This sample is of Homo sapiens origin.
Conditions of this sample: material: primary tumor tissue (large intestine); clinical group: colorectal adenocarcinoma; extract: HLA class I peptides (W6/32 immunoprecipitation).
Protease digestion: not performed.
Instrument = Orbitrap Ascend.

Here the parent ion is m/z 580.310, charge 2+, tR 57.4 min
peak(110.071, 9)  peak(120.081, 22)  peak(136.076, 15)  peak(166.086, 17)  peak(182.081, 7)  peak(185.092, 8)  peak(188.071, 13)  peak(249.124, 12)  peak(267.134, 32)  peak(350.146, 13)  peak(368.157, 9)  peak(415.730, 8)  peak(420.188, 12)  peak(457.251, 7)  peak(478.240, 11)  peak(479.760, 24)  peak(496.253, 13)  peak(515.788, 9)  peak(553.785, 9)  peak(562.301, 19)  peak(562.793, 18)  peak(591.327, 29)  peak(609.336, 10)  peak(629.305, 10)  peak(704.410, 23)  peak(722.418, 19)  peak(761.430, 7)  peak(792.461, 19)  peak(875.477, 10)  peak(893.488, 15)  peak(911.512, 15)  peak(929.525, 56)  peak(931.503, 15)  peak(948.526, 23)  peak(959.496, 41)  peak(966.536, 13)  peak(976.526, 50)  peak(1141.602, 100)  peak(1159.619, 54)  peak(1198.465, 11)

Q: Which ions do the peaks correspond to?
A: 166.086 y1 +F, 267.134 y2 +T, 792.461 y7, 929.525 y8 +H, 515.788 y9 2+ +T, 368.157 b3 +ETH, 496.253 b4 +K, 609.336 b5 +I, 722.418 b6 +L, 893.488 b8 +GN, 249.124 y2-H2O, 420.188 y4-H2O, 911.512 y8-H2O, 350.146 b3-H2O, 478.240 b4-H2O, 591.327 b5-H2O, 704.410 b6-H2O, 761.430 b7-H2O, 875.477 b8-H2O, 976.526 b9-H2O, 1159.619 prec, 110.071 immonium H, 120.081 immonium F

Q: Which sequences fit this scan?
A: ETHKILGNTF (99%)

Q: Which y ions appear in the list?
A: y1, y2, y7, y8 and y9.

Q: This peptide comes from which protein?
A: RNA cytidine acetyltransferase (NAT10, Q9H0A0), residues 109 to 118.

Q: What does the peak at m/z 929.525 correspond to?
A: That peak, m/z 929.525, is y8: the last 8 residues (HKILGNTF), charge 1+.

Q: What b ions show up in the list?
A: b3, b4, b5, b6 and b8.